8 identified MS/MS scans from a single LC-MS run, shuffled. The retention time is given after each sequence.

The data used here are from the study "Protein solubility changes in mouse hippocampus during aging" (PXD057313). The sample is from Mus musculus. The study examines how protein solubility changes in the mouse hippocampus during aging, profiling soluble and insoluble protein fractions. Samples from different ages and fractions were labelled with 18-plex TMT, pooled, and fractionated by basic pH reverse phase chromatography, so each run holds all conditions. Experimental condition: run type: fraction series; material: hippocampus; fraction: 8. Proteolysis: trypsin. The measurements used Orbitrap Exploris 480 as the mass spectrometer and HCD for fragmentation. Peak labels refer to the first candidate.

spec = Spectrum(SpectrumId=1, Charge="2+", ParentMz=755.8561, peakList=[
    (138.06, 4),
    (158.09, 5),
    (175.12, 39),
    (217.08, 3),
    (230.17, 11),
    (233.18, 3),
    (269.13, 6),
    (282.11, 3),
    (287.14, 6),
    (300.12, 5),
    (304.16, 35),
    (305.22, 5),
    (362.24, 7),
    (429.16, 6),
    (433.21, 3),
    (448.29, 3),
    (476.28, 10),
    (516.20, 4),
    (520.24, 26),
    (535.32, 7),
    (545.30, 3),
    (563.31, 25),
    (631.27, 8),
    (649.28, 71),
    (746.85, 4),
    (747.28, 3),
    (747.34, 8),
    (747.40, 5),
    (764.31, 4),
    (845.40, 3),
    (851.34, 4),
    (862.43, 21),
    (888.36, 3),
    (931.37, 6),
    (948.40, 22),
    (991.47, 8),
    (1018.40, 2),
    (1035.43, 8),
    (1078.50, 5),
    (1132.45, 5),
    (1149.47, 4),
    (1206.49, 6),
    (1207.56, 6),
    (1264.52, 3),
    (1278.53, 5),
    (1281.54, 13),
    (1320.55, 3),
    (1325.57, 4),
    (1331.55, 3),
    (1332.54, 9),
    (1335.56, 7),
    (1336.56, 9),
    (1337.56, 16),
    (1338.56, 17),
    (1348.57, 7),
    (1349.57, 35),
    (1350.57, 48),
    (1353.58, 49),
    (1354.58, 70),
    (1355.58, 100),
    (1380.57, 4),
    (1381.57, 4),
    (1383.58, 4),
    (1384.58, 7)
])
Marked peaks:
175.12,y1 +R
304.16,y2 +E
433.21,y3 +E
520.24,y4 +S
649.28,y5 +E
764.31,y6 +D
851.34,y7 +S
948.40,y8 +P
1035.43,y9 +S
1149.47,y10 +N
362.24,b1 +(+304.21)-G
476.28,b2 +N
563.31,b3 +S
747.40,b5 +PS
862.43,b6 +D
991.47,b7 +E
1078.50,b8 +S
1207.56,b9 +E
158.09,y1-17
287.14,y2-17
631.27,y5-18
747.28,y6-17
931.37,y8-17
1018.40,y9-17
1132.45,y10-17
545.30,b3-18
845.40,b6-17
448.29,a2
535.32,a3
746.85,prec-18^2+
747.34,prec-17^2+
217.08,int(ES)
282.11,int(PSD-18)
300.12,int(PSD)
429.16,int(PSDE)
516.20,int(PSDES)
305.22,whole tag
Candidate peptides:
1. (+304.21)-GNSPSDESEER 0.99
Eluted at 12.5 min

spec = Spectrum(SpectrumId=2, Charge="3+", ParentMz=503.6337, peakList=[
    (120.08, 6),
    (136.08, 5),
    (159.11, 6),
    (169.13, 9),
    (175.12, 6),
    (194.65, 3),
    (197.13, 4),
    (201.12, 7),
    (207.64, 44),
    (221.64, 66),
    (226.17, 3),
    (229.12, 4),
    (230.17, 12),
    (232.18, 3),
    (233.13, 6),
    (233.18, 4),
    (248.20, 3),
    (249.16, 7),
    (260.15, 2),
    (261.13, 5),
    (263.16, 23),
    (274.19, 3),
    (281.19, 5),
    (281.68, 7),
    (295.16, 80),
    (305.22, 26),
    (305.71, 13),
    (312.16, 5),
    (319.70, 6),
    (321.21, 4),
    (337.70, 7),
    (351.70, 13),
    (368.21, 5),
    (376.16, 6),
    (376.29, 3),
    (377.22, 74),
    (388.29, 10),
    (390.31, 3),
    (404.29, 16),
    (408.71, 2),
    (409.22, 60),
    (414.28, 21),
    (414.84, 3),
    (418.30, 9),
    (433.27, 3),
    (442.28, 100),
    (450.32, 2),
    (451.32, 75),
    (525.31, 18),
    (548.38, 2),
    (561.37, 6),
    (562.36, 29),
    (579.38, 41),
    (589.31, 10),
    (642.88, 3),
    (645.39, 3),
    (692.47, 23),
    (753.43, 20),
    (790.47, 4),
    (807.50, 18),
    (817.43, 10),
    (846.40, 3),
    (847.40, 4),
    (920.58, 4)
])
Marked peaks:
451.32,y1 +K(+304.21)
226.17,y1^2+
579.38,y2 +Q
692.47,y3 +L
807.50,y4 +D
920.58,y5 +L
442.28,b1 +(+304.21)-H
221.64,b1^2+
589.31,b2 +M(+15.99)
295.16,b2^2+
351.70,b3^2+ +L
817.43,b4 +D
409.22,b4^2+
561.37,y2-18
562.36,y2-17
281.68,y2-17^2+
790.47,y4-17
525.31,b2-64
753.43,b4-64
414.28,a1
201.12,int(LD-28)
229.12,int(LD)
233.13,int(M(+15.99)L-28)
261.13,int(M(+15.99)L)
376.16,int(M(+15.99)LD)
305.22,whole tag
Candidate peptides:
1. (+304.21)-HM(+15.99)LDLQK(+304.21) 0.99
Eluted at 62.3 min

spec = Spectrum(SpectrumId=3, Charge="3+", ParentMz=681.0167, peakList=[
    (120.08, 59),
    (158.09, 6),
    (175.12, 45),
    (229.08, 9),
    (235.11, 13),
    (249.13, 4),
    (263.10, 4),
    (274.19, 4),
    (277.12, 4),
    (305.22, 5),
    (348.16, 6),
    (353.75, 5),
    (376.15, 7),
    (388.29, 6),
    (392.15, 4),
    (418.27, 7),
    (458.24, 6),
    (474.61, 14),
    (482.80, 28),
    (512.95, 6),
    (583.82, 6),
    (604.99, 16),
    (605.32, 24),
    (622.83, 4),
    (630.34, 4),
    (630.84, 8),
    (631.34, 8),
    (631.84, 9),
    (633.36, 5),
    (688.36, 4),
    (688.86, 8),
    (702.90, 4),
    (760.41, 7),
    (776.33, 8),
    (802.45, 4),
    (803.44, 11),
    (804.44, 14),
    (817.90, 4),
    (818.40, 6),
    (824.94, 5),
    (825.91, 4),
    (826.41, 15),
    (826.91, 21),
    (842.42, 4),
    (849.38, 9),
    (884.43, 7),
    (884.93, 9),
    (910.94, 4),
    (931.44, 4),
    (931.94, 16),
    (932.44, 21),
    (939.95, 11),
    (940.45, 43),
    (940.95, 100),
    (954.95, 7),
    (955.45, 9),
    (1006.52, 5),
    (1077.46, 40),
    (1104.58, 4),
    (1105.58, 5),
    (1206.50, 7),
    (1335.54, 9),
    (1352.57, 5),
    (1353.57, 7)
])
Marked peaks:
175.12,y1 +R
274.19,y2 +V
353.75,y3^2+ +K(+304.21)
418.27,y4^2+ +E
482.80,y5^2+ +E
583.82,y7^2+ +SD
633.36,y8^2+ +V
604.99,y12^3+
229.08,b2 +(+42.01)-AD
376.15,b3 +F
776.33,b6 +EDR
1077.46,b9 +VSD
1206.50,b10 +E
1335.54,b11 +E
884.43,b12^2+ +K(+304.21)
158.09,y1-17
702.90,y9-17^2+
760.41,y10-17^2+
824.94,y11-17^2+
348.16,a3
392.15,int(DFE)
458.24,int(DRVS)
120.08,Imm-F
305.22,whole tag
605.32,y12^3+ M+1
884.93,b12^2+ M+1
Candidate peptides:
1. (+42.01)-ADFEDRVSDEEK(+304.21)VR 0.99
Eluted at 86.8 min

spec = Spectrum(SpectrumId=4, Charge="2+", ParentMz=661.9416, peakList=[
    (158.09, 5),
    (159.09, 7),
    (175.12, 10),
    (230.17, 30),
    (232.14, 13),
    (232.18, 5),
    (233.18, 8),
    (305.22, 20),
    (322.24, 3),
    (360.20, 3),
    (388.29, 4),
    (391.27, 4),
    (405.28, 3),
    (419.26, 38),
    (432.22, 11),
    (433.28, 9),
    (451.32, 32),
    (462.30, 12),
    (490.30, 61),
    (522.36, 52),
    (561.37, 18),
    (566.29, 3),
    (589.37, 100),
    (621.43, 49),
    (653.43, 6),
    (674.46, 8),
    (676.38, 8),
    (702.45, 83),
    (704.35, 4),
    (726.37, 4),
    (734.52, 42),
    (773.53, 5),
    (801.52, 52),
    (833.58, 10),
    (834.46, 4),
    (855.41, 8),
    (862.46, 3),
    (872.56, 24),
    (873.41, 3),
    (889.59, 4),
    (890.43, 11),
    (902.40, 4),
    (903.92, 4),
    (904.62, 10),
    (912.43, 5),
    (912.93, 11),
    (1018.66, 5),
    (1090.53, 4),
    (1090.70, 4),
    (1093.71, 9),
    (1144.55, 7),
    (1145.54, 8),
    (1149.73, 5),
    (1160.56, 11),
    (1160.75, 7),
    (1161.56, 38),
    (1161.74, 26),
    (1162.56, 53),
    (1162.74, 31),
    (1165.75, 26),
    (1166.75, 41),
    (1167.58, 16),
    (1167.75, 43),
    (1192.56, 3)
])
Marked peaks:
451.32,y1 +K(+304.21)
522.36,y2 +A
621.43,y3 +V
734.52,y4 +I
833.58,y5 +V
904.62,y6 +A
419.26,b1 +(+304.21)-N
490.30,b2 +A
589.37,b3 +V
702.45,b4 +I
801.52,b5 +V
872.56,b6 +A
391.27,a1
462.30,a2
561.37,a3
674.46,a4
773.53,a5
653.43,prec-17^2+
305.22,whole tag
Candidate peptides:
1. (+304.21)-NAVIVAK(+304.21) 0.99
Eluted at 83.3 min

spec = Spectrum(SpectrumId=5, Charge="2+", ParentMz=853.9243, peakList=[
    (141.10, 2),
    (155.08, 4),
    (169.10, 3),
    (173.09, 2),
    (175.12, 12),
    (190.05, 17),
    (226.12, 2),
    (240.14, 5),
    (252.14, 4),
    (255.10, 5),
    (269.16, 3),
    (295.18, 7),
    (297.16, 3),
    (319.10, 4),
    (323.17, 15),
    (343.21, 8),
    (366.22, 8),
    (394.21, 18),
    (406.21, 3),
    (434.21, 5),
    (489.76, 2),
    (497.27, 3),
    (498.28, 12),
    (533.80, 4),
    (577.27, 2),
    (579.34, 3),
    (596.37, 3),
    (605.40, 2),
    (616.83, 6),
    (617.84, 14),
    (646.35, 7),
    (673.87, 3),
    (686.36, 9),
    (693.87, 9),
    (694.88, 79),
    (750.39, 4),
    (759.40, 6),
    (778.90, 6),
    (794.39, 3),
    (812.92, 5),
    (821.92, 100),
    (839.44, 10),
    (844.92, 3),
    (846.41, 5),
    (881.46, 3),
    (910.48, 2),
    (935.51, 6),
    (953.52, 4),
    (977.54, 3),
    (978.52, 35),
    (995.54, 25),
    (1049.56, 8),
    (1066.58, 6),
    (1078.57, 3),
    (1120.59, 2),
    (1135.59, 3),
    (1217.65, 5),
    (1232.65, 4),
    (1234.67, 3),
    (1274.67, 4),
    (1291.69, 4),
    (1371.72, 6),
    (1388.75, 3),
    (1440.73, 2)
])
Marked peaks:
175.12,y1 +R
343.21,y3 +PA
596.37,y5 +PR
995.54,y10
498.28,y10^2+
1066.58,y11 +A
533.80,y11^2+
1234.67,y13 +PA
617.84,y13^2+
1291.69,y14 +G
646.35,y14^2+
1388.75,y15 +P
694.88,y15^2+
759.40,y16^2+ +E
190.05,b1 +(+42.01)-M(+15.99)
319.10,b2 +E
579.34,y5-17
881.46,y9-17
977.54,y10-18
978.52,y10-17
489.76,y10-17^2+
1049.56,y11-17
1120.59,y12-17
1217.65,y13-17
1274.67,y14-17
1371.72,y15-17
686.36,y15-17^2+
750.39,y16-18^2+
255.10,b2-64
577.27,b6-64
821.92,prec-64^2+
844.92,prec-18^2+
141.10,int(PA-28)
155.08,int(PG)
169.10,int(PA)
226.12,int(GPA)
240.14,int(PAA)
252.14,int(PGP)
297.16,int(GPAA)
323.17,int(PGPA)
394.21,int(PGPAA)
Candidate peptides:
1. (+42.01)-M(+15.99)EPGPAAPSSGAPRPAR 0.99
Eluted at 48.7 min

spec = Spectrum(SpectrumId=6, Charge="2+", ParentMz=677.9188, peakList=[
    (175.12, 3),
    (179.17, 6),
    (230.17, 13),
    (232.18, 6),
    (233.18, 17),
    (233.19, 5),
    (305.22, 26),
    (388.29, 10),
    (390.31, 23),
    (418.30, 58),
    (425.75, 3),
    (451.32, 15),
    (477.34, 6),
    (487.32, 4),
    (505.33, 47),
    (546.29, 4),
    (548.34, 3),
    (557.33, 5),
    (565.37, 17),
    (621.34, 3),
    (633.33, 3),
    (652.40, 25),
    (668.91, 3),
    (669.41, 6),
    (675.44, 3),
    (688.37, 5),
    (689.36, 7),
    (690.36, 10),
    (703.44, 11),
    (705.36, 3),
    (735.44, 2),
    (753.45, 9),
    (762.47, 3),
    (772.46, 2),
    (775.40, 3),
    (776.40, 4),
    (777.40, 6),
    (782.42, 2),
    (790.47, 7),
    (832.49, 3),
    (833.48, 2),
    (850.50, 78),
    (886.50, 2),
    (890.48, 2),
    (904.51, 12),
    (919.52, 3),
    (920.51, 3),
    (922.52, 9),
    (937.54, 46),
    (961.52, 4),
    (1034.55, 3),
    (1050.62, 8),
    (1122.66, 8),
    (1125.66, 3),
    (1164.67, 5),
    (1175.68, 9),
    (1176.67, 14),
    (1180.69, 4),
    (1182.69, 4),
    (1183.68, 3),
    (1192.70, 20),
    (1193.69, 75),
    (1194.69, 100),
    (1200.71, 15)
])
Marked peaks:
451.32,y1 +K(+304.21)
565.37,y2 +N
652.40,y3 +S
753.45,y4 +T
850.50,y5 +P
425.75,y5^2+
937.54,y6 +S
418.30,b1 +(+304.21)-L
505.33,b2 +S
703.44,b4 +PT
790.47,b5 +S
904.51,b6 +N
548.34,y2-17
735.44,y4-18
832.49,y5-18
833.48,y5-17
919.52,y6-18
920.51,y6-17
487.32,b2-18
772.46,b5-18
886.50,b6-18
390.31,a1
477.34,a2
675.44,a4
762.47,a5
668.91,prec-18^2+
669.41,prec-17^2+
305.22,whole tag
Candidate peptides:
1. (+304.21)-LSPTSNK(+304.21) 0.99
Eluted at 55.2 min

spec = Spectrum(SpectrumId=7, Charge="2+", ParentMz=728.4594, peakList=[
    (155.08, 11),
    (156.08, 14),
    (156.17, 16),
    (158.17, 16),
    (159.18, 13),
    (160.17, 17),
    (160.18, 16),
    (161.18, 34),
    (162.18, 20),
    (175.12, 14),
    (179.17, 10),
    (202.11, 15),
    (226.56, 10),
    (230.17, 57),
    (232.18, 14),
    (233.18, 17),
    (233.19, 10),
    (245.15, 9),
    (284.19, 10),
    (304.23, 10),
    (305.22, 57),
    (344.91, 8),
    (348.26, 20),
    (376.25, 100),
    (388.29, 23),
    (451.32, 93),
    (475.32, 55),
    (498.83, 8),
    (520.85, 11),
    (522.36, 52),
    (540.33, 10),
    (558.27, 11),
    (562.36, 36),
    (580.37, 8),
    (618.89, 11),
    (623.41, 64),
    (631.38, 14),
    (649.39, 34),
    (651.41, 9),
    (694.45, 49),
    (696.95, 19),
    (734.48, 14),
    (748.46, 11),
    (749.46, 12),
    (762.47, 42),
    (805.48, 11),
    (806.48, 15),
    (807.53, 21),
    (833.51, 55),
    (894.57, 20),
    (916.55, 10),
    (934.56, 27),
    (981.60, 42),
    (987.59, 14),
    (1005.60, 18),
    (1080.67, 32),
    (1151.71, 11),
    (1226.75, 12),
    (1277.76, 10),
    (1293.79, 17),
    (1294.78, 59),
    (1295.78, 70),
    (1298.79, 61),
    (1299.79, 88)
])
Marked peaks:
451.32,y1 +K(+304.21)
522.36,y2 +A
623.41,y3 +T
694.45,y4 +A
807.53,y5 +L
894.57,y6 +S
981.60,y7 +S
1080.67,y8 +V
376.25,b1 +(+304.21)-A
475.32,b2 +V
562.36,b3 +S
649.39,b4 +S
762.47,b5 +L
833.51,b6 +A
934.56,b7 +T
1005.60,b8 +A
631.38,b4-18
916.55,b7-18
987.59,b8-18
348.26,a1
734.48,a5
305.22,whole tag
Candidate peptides:
1. (+304.21)-AVSSLATAK(+304.21) 0.99
Eluted at 84.0 min

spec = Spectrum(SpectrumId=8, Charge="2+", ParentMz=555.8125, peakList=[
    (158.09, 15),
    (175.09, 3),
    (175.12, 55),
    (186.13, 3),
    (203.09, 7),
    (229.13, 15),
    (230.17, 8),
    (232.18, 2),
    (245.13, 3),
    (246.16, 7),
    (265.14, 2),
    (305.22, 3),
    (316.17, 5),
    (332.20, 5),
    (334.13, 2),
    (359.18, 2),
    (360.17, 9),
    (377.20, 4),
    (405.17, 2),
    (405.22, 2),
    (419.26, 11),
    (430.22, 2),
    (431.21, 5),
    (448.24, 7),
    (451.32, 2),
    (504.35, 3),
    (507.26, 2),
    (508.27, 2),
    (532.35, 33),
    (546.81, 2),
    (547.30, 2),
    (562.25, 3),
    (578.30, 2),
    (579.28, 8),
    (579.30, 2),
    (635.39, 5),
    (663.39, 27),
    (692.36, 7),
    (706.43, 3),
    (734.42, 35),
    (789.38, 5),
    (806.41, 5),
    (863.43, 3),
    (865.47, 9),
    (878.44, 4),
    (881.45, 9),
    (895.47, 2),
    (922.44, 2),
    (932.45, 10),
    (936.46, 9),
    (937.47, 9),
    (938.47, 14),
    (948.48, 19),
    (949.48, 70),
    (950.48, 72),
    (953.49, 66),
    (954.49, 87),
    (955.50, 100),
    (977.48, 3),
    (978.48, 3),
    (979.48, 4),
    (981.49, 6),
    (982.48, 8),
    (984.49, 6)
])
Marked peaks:
175.12,y1 +R
246.16,y2 +A
377.20,y3 +M
448.24,y4 +A
579.28,y5 +M
692.36,y6 +L
419.26,b1 +(+304.21)-N
532.35,b2 +L
663.39,b3 +M
734.42,b4 +A
865.47,b5 +M
158.09,y1-17
229.13,y2-17
360.17,y3-17
431.21,y4-17
562.25,y5-17
504.35,a2
635.39,a3
706.43,a4
546.81,prec-18^2+
547.30,prec-17^2+
316.17,int(LMA)
334.13,int(MAM)
405.17,int(MAMA)
305.22,whole tag
Candidate peptides:
1. (+304.21)-NLMAMAR 0.99
Eluted at 85.6 min